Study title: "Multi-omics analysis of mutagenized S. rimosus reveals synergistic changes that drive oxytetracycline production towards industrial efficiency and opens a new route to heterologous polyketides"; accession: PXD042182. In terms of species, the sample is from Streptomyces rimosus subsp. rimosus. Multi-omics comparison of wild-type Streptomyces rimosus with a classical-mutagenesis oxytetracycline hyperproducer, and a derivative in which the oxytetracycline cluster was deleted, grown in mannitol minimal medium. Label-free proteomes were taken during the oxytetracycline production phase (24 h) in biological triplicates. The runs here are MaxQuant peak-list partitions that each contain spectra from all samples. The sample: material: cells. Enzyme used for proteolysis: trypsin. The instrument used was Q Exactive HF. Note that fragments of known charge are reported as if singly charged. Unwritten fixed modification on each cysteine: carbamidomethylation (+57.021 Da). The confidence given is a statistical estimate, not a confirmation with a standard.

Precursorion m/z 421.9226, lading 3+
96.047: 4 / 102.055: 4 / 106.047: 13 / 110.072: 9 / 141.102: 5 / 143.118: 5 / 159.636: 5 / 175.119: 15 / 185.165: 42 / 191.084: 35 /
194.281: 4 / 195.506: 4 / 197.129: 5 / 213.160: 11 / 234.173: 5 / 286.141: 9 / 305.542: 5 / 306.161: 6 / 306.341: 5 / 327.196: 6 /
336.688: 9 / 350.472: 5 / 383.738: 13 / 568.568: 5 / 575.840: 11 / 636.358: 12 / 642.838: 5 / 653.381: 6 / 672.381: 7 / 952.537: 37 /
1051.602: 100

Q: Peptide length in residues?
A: The peptide is 11 residues long.

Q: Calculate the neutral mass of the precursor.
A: Using (m/z − 1.00728) × 3, the mass is 1262.746 Da.

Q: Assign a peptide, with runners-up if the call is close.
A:
1) LVVGELPQRPR, confident, 99%

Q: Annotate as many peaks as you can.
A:
imm. E 102.055
y1 175.119
a2 185.165
b2 213.160
internal VGE 286.141
y5++ 327.196
y6++ 383.738
y10++ 575.840
y5-NH3 636.358
y5 653.381
y8 952.537
y9 1051.602

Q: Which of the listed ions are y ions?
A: y1, y5, y6, y8, y9 and y10.